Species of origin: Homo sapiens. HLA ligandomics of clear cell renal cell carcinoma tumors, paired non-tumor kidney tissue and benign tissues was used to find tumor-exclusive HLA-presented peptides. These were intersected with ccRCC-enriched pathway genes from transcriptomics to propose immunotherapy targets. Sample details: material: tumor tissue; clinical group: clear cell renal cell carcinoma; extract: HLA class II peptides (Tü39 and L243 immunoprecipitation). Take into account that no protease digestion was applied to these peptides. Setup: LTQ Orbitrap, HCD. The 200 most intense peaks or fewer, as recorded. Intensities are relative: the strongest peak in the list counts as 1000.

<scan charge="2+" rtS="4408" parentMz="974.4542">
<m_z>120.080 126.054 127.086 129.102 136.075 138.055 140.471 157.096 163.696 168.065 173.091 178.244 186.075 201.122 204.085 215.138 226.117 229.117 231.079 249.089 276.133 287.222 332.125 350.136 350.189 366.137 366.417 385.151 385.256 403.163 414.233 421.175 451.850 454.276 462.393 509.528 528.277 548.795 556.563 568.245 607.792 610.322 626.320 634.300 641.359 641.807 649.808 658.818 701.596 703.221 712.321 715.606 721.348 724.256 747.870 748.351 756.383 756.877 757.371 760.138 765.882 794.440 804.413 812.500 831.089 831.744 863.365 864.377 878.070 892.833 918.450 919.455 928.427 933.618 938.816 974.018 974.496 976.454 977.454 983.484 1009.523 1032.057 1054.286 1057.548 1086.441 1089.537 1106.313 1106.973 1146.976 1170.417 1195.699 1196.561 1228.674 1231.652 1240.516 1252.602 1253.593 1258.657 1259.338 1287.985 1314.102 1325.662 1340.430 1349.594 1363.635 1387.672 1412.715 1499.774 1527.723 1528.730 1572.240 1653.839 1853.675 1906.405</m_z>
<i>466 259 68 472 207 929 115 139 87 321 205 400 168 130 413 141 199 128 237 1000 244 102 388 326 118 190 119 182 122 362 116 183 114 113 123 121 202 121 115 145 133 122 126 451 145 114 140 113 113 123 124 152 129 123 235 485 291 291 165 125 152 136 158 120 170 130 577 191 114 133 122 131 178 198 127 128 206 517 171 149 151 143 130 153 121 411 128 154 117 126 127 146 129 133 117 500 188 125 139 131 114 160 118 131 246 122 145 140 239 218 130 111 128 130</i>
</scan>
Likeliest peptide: M[Oxidation]TTAFQYIIDNKGIDSD [99%]
PTMs: oxidation on M1 | Chemical formula: C84H130N20O31S | Error: +0.4 ppm | Intensity explained: 32% | Backbone bonds with an ion: 10 of 16 | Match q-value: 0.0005 | Source protein: Cathepsin S (CTSS, P25774) | Location: 185-201 | Taxon: Homo sapiens
Identified fragments:
249.089,b2
863.365,y8
976.454,y9
1252.602,y11
748.351,y7
120.080,imm(F)
634.300,y6
1089.537,y10
332.125,b3-H2O
403.163,b4-H2O
350.136,b3
1363.635,y12-NH3
1527.723,y13
231.079,b2-H2O
1528.730,y13 isotope
136.075,imm(Y)
421.175,b4
977.454,y9 isotope
568.245,b5
414.233,internal KGID